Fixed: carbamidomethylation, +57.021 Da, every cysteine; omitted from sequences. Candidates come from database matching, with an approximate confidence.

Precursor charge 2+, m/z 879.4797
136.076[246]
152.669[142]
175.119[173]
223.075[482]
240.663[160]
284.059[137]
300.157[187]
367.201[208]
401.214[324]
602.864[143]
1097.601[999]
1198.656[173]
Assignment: IADFLTPMLELIPER
P(correct): 0.90
Runners-up: none close
PTMs: none | Molecular formula: C81H132N18O23S | Theoretical neutral mass: 1756.9433 Da | Backbone bonds with an ion: 5 of 14 | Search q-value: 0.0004 | Neutral mass: 1756.945 Da
Identified fragments: 175.119 (y1); 401.214 (y3); 1097.601 (y9); 1198.656 (y10); 300.157 (b3)

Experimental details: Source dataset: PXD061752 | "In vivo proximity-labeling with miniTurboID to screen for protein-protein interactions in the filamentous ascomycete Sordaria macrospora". Sample: Sordaria macrospora. Sample details: material: mycelium, biotin affinity-enriched proteins; medium: Biomalt maize medium. The digest was prepared with trypsin. MS instrument: Q Exactive HF. Fragments with a clear isotope pattern were recalculated as singly charged ions.